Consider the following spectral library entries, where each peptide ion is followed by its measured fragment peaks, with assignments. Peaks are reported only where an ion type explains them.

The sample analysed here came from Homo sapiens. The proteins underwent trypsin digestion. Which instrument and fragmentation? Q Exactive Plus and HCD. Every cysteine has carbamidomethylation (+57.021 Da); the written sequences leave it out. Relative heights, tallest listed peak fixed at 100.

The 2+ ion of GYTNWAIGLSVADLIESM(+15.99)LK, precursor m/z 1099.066
130.0852 → 16 y1-NH3
136.0759 → 28 immonium Y
159.0915 → 23 immonium W
193.0966 → 21 a2
221.0909 → 43 b2
300.1546 → 72 int. ADL
372.1669 → 32 int. NWA
402.1753 → 20 int. TNW
413.2391 → 45 int. ADLI
418.1671 → 22 b4-H2O
430.2639 → 38 y4-CH4SO
436.1802 → 17 b4
494.2643 → 55 y4
594.2659 → 17 a5
622.2585 → 21 b5
623.3060 → 55 y5
676.2729 → 64 b6-NH3
736.3846 → 28 y6
785.4734 → 23 y7-CH4SO
789.3464 → 39 b7-NH3
849.4695 → 32 y7
959.4551 → 25 b9-NH3
964.4920 → 16 y8
971.5377 → 42 y9-CH4SO
976.4703 → 20 b9
1035.5350 → 39 y9
1134.5983 → 19 y10
1157.6333 → 52 y11-CH4SO
1221.6276 → 51 y11
1270.7162 → 22 y12-CH4SO
1334.7130 → 20 y12
1391.7491 → 100 y13
1440.8142 → 29 y14-CH4SO
1504.8071 → 47 y14
1575.8423 → 28 y15
Est. probability: 99%

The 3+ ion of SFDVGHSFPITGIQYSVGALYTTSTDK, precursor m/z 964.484
101.0713 → 33 immonium Q
110.0714 → 18 immonium H
120.0809 → 45 immonium F
129.1023 → 22 y1-H2O
136.0756 → 100 immonium Y
143.1179 → 21 int. GI-CO
147.1125 → 17 y1
171.1127 → 21 int. GI
183.1492 → 11 int. PI-CO
207.1125 → 10 a2
211.1440 → 10 int. PI
242.1501 → 19 int. IQ
292.1290 → 41 int. QY
299.1714 → 9 int. GIQ
350.1357 → 9 b3
363.1862 → 11 y3
400.2205 → 9 int. TGIQ
450.2202 → 24 y4
551.2656 → 25 y5
614.2937 → 11 b12-H2O++
615.2888 → 9 a6
623.2988 → 12 b12++
643.2816 → 13 b6
652.3152 → 35 y6
730.3131 → 16 b7
815.3738 → 47 y7
859.3660 → 21 b8-H2O
877.3803 → 37 b8
928.4590 → 28 y8
999.5002 → 23 y9
1056.5188 → 92 y10
1087.5277 → 23 b10
1155.5793 → 18 y11
1188.5535 → 10 b11
1227.5706 → 11 b12-H2O
1242.6233 → 27 y12
1245.5900 → 34 b12
1358.6772 → 25 b13
1405.6896 → 19 y13
Est. probability: 90%

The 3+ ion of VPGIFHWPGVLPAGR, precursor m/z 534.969
110.0714 → 29 immonium H
120.0808 → 43 immonium F
155.0812 → 19 int. PG
159.0915 → 61 immonium W
169.1331 → 10 a2
175.1186 → 23 y1
197.1284 → 9 b2
200.6182 → 10 y4++
226.1178 → 5 int. PAG
226.1543 → 5 a3
254.1486 → 14 b3
268.1650 → 8 int. PGI
285.1335 → 11 int. FH
296.1486 → 5 int. HW-CO
324.1432 → 10 int. HW
383.2022 → 8 y4-NH3
383.7308 → 11 y8++
400.2297 → 75 y4
415.2325 → 5 int. PGIF
455.2387 → 7 int. GIFH
471.2109 → 9 int. FHW
513.3169 → 19 y5
552.2919 → 32 int. PGIFH
612.3809 → 7 y6
651.3566 → 7 b6
669.4045 → 23 y7
738.3683 → 16 int. PGIFHW
749.4211 → 5 y8-NH3
752.4199 → 5 y14++
766.4554 → 100 y8
952.5381 → 16 y9
991.5065 → 8 b9
Est. probability: 99%

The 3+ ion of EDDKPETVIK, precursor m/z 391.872
102.0552 → 20 a1
129.1022 → 100 y1-H2O
130.0861 → 33 y1-NH3
147.1125 → 49 y1
227.0668 → 8 b2-H2O
242.1853 → 4 y2-H2O
260.1963 → 27 y2
310.1402 → 5 int. PET-H2O
328.1499 → 7 int. PET
334.7020 → 5 y6-H2O++
343.7071 → 4 y6++
359.2641 → 9 y3
427.2186 → 7 int. PETV
460.3119 → 12 y4
470.1845 → 4 b4-H2O
567.2401 → 6 b5-H2O
571.3444 → 9 y5-H2O
589.3552 → 4 y5
668.3949 → 4 y6-H2O
686.4064 → 20 y6
696.2804 → 5 b6-H2O
Est. probability: 99%

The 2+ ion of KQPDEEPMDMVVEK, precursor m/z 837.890
101.0711 → 12 immonium Q
102.0554 → 7 immonium E
104.0528 → 4 immonium M
129.1023 → 100 y1-H2O
130.0857 → 11 y1-NH3
147.1127 → 20 y1
213.0874 → 9 int. PD
226.1191 → 4 int. QP
239.1501 → 45 b2-H2O
240.1335 → 48 b2-NH3
245.0768 → 7 int. DE
257.1605 → 21 b2
258.1437 → 18 y2-H2O
276.1551 → 11 y2
342.1299 → 5 int. PDE
344.1278 → 11 int. PMD
375.2218 → 13 y3
471.1735 → 16 int. PDEE
475.1664 → 6 int. PMDM
535.7312 → 3 b9++
574.2383 → 10 int. PMDMV
605.3340 → 16 y5
673.3063 → 4 int. PMDMVV
709.8059 → 7 y12++
720.3561 → 4 y6
727.3240 → 5 b6
764.8359 → 5 b13++
765.3378 → 7 b13++ isotope
948.4518 → 34 y8
1070.4458 → 7 b9
1077.4855 → 4 y9
1201.4819 → 5 b10
1206.5356 → 5 y10
1300.5425 → 7 b11
1418.6182 → 44 y12
Est. probability: 99%